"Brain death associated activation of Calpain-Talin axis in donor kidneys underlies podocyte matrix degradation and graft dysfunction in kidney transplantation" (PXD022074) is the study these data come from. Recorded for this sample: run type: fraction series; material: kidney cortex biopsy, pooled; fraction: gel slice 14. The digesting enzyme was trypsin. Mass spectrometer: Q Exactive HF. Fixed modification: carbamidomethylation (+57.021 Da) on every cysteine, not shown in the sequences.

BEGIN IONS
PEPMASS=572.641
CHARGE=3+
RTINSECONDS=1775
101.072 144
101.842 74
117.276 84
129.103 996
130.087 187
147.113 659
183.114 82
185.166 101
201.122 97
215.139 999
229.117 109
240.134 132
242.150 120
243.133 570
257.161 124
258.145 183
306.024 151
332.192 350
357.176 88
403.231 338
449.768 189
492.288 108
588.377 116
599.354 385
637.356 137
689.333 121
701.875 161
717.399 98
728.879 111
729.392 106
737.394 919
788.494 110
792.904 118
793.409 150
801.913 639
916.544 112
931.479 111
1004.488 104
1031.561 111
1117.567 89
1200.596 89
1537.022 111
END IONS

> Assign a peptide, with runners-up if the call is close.
IEAEKGRDAFPVAGQK (0.99)

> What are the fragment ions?
215.139 (a2+), 129.103 (y1-H2O+), 737.394 (y14++), 147.113 (y1+), 801.913 (y15++), 243.133 (b2+), 599.354 (y6+), 332.192 (y3+), 403.231 (y4+), 130.087 (y1-NH3+), 258.145 (y2-NH3+), 701.875 (y13++), 793.409 (y15-NH3++), 101.072 (immonium Q), 637.356 (y12++), 257.161 (y2-H2O+), 792.904 (y15-H2O++), 728.879 (y14-NH3++), 729.392 (y7-NH3+), 1117.567 (b10+)

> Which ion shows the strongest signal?
Ion: a2+. m/z: 215.139. Corresponds to the first 2 residues (IE), charge 1+, minus CO.

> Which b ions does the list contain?
b2 and b10.

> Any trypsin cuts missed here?
2: after K5 and R7.